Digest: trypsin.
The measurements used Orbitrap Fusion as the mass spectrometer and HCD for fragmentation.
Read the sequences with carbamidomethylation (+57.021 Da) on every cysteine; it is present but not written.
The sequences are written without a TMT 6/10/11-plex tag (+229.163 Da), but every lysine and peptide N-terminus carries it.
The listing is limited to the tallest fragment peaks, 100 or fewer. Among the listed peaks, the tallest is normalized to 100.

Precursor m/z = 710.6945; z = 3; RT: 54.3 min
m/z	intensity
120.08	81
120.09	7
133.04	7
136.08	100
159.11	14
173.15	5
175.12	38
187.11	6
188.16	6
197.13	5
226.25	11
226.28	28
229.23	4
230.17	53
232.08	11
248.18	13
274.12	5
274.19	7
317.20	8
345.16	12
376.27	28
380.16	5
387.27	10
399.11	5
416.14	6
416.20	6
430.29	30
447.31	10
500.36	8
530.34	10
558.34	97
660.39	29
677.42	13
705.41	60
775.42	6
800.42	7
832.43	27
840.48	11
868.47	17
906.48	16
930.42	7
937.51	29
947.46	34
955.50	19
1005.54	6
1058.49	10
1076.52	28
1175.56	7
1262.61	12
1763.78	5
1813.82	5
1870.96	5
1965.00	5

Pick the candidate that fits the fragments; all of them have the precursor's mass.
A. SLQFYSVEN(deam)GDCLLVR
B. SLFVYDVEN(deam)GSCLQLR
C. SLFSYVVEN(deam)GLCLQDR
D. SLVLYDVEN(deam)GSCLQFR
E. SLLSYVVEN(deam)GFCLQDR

A fits best.

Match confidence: high
Peak annotations:
imm. Y	136.08
b3	558.34
imm. F	120.08
b4	705.41
cleaved tag	230.17
y1	175.12
y8	947.46
b2	430.29
b6-H2O	937.51
y5	660.39
y9	1076.52
y7	832.43
b6	955.50
b5	868.47
internal SV-CO	159.11
a4	677.42
y11	1262.61
a5	840.48
a3	530.34
y3	387.27
y9-H2O	1058.49
y4	500.36
b1	317.20
y2	274.19
imm. C(cam)	133.04
y10	1175.56
y8-NH3	930.42
internal SV	187.11
y6	775.42
internal CL	274.12